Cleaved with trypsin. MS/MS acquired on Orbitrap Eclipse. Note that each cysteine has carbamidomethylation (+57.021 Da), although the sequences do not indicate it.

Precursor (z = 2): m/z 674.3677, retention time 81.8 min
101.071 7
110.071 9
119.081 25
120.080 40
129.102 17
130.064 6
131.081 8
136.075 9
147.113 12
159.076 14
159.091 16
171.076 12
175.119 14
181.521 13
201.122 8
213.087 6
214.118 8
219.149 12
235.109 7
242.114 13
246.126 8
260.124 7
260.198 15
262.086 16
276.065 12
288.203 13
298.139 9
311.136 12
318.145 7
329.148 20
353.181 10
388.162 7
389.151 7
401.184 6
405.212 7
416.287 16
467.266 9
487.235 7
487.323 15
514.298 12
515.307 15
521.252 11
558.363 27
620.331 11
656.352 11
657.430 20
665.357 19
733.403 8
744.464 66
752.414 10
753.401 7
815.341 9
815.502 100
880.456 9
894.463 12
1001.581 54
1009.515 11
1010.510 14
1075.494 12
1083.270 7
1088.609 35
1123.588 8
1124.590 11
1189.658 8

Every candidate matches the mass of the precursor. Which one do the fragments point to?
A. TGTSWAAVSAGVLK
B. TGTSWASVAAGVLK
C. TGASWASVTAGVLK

(B)
b and y ions that find a matching peak: 11 for A, 13 for B and 6 for C.

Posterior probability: 0.99
Peak identities: 147.113 = y1, 260.198 = y2, 416.287 = y4, 487.323 = y5, 558.363 = y6, 657.430 = y7, 744.464 = y8, 815.502 = y9, 1001.581 = y10, 1088.609 = y11, 1189.658 = y12, 159.076 = b2, 260.124 = b3, 129.102 = y1-18, 242.114 = b3-18, 329.148 = b4-18, 131.081 = a2, 665.357 = prec-18^2, 159.091 = imm W